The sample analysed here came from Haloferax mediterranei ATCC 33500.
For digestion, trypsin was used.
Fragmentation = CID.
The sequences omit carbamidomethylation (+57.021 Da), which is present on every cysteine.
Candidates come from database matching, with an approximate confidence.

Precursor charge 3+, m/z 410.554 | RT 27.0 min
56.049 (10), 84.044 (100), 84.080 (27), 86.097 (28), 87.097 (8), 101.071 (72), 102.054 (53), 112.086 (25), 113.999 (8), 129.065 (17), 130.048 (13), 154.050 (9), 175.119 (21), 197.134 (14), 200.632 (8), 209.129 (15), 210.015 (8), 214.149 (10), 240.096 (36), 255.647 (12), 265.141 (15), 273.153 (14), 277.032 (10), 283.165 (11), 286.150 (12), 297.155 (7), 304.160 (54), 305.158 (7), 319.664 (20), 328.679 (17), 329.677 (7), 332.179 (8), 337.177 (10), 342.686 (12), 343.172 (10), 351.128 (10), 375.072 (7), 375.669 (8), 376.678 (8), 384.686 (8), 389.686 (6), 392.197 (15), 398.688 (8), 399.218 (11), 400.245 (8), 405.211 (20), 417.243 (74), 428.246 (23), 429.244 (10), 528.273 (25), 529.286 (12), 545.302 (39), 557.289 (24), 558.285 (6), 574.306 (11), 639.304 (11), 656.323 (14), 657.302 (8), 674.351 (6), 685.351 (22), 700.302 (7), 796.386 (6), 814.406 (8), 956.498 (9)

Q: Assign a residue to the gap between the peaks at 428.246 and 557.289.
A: The peaks are 129.043 apart, matching glutamate (E) with residue mass 129.043.

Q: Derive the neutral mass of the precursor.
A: 1228.640 Da. Working: subtract the proton mass 1.00728 from the m/z, then multiply by 3.

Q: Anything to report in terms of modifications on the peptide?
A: No modification to report.

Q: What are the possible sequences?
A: KADIEQQIER (99%)

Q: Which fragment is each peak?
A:
84.04  imm E-H2O
84.08  imm K-NH3
86.10  imm L/I
101.07  imm Q
102.05  imm E
112.09  imm R-NH3
175.12  y1
209.13  y3^2
273.15  y4^2
286.15  y2-H2O
297.16  b3-H2O
304.16  y2
398.69  b7-NH3^2
417.24  y3
428.25  b4
528.27  b9^2
545.30  y4
557.29  b5
656.32  y5-NH3
685.35  b6
796.39  b7-NH3

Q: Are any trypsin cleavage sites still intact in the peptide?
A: Cleavage did not occur after K1; the total is 1.

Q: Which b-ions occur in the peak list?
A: b4, b5, b6 and b9.